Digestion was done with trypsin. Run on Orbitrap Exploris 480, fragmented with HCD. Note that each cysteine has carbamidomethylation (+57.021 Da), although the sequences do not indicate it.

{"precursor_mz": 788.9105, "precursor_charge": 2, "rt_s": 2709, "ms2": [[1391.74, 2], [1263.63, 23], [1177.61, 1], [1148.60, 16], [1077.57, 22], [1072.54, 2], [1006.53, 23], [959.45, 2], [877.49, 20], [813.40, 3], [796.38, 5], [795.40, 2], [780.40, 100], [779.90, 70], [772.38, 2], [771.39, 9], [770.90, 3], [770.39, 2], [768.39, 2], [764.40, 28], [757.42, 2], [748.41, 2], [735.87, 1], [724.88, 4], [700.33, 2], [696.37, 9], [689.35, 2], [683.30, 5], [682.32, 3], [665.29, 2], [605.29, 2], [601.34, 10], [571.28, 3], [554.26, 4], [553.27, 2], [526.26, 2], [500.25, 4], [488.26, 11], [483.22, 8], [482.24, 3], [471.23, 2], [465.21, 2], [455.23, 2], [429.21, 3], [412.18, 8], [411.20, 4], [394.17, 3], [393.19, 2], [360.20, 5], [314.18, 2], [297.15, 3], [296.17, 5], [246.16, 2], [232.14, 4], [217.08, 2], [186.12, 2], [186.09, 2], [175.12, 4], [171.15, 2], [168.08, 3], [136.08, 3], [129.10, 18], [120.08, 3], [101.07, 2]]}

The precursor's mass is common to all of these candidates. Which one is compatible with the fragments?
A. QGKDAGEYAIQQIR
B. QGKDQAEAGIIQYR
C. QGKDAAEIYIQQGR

The answer is C. Matches among the b and y ions: 11 for A, 9 for B and 21 for C.

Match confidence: confident, 99%
Annotated peaks: 101.07: a1; 136.08: imm. Y; 168.08: b2-H2O; 175.12: y1; 186.09: b2; 186.12: int GK; 232.14: y2; 296.17: b3-H2O; 297.15: b3-NH3; 314.18: b3; 360.20: y3; 411.20: b4-H2O; 412.18: b4-NH3; 429.21: b4; 471.23: y4-NH3; 482.24: b5-H2O; 483.22: b5-NH3; 488.26: y4; 500.25: b5; 553.27: b6-H2O; 554.26: b6-NH3; 571.28: b6; 601.34: y5; 682.32: b7-H2O; 683.30: b7-NH3; 696.37: y12^2; 700.33: b7; 724.88: y13^2; 764.40: y6; 779.90: parent-H2O^2; 780.40: parent-NH3^2; 795.40: b8-H2O; 796.38: b8-NH3; 813.40: b8; 877.49: y7; 959.45: b9-NH3; 1006.53: y8; 1072.54: b10-NH3; 1077.57: y9; 1148.60: y10; 1263.63: y11; 1391.74: y12